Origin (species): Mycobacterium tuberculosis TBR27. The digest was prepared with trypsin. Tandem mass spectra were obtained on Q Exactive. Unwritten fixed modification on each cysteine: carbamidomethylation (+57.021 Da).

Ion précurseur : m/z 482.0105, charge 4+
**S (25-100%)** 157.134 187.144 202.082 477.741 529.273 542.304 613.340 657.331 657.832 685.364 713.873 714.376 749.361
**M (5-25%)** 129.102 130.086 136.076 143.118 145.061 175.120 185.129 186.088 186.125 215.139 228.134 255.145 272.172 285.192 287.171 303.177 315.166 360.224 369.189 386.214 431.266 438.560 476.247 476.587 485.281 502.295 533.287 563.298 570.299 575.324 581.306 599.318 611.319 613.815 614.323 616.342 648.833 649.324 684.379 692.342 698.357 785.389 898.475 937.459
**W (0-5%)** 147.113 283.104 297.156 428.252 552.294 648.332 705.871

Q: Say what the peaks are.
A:
175.120: y1 +R
303.177: y3 +AG
529.273: y5 +PE
477.741: y9(2+)
570.299: y11(2+) +GK
613.815: y12(2+) +S
657.331: y13(2+) +S
438.560: y13(3+)
713.873: y14(2+) +I
476.247: y14(3+)
185.129: b2 +AL
648.332: y13-H2O(2+)
157.134: a2
202.082: int. SGG
228.134: int. GGL
315.166: int. LSGG
369.189: int. RDP
476.587: y14(3+)+i
614.323: y12(2+)+i
648.833: y13-H2O(2+)+i
657.832: y13(2+)+i
714.376: y14(2+)+i

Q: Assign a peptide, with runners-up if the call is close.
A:
  ALSGGLISSGKPGRDPEAGR (prob. 0.99)

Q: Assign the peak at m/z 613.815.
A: At m/z 613.815 the ion is y12(2+), which denotes the last 12 residues (SGKPGRDPEAGR), charge 2+.

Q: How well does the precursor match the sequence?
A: We calculate m/z 482.0104, so the error is +0.1 ppm.

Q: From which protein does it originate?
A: Lipase LIPE (lipE, A0A655BGQ6), residues 378 to 397; number of other genes with the same peptide: 2.